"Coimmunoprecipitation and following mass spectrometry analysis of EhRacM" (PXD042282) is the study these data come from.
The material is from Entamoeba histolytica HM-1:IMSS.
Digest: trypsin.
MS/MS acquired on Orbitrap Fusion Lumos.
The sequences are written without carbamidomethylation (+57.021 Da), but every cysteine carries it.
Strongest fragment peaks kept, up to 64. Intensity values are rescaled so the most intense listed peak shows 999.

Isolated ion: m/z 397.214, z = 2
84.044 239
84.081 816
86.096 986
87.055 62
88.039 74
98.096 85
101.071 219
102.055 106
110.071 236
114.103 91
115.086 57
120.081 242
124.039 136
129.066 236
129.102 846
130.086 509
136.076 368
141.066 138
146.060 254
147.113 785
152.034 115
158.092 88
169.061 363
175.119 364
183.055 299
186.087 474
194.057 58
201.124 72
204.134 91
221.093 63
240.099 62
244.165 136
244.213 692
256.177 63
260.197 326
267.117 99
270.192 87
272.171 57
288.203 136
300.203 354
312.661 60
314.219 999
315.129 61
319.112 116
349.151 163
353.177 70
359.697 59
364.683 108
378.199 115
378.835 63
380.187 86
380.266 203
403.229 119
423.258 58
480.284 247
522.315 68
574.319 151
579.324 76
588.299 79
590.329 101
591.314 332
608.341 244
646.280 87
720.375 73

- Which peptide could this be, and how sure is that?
  GQQGYLK
Reliability: 99%

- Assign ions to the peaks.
  imm Q-NH3 (84.044), imm K-NH3 (84.081), imm L/I (86.096), imm Q (101.071), y(1)-H2O (129.102), y(1)-NH3 (130.086), imm Y (136.076), y(1) (147.113), a(2) (158.092), b(2)-NH3 (169.061), b(2) (186.087), y(2) (260.197), QGY internal (349.151), y(3) (423.258), y(4) (480.284), y(5)-NH3 (591.314), y(5) (608.341)

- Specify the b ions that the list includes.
  b2.

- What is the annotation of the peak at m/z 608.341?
  Assignment for m/z 608.341: y(5), i.e. the last 5 residues (QGYLK), charge 1+.

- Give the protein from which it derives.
  Glycosyltransferase, putative (EHI_085980, C4M353), residues 940 to 946.

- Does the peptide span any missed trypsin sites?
  No missed cleavages.